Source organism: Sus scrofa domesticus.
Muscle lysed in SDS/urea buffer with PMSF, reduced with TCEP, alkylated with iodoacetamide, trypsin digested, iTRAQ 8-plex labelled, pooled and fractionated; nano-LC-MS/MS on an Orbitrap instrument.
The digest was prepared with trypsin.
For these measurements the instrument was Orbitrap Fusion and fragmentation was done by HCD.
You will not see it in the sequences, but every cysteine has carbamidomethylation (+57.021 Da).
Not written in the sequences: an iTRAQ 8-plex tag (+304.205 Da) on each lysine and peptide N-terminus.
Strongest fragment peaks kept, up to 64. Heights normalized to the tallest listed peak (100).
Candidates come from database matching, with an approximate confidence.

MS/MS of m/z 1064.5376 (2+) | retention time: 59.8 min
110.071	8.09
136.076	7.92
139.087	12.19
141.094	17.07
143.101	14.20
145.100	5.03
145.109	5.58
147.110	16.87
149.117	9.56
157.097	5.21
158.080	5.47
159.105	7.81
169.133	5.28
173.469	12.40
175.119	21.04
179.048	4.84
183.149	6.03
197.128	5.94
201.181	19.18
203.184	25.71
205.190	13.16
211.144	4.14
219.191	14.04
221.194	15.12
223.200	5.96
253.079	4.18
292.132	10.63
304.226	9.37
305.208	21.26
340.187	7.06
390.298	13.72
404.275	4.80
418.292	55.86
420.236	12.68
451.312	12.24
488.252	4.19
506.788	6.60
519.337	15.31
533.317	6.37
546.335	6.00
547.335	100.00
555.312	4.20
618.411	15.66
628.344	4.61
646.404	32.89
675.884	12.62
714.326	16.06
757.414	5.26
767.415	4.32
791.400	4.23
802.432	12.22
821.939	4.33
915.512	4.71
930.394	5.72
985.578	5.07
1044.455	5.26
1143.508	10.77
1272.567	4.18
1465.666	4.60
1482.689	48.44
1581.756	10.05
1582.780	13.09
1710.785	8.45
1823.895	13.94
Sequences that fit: {"LEVPLEVNSEGYMTSR": 0.99}
Formula: C85[13C]7H150N23[15N]O31S
Monoisotopic mass: 2127.0825 Da
Explained intensity: 51%
Cleavages seen: 9 of 15
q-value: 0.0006
Fragment annotation:
| m/z | ion |
|---|---|
| 136.076 | imm. Y |
| 169.133 | int VP-CO |
| 175.119 | y1+ |
| 183.149 | int PL-CO |
| 197.128 | int VP |
| 211.144 | int PL |
| 340.187 | int PLE |
| 390.298 | a1+ |
| 418.292 | b1+ |
| 519.337 | a2+ |
| 547.335 | b2+ |
| 618.411 | a3+ |
| 646.404 | b3+ |
| 714.326 | y6+ |
| 930.394 | y8+ |
| 985.578 | b6+ |
| 1044.455 | y9+ |
| 1143.508 | y10+ |
| 1272.567 | y11+ |
| 1465.666 | y13-NH3+ |
| 1482.689 | y13+ |
| 1581.756 | y14+ |
| 1710.785 | y15+ |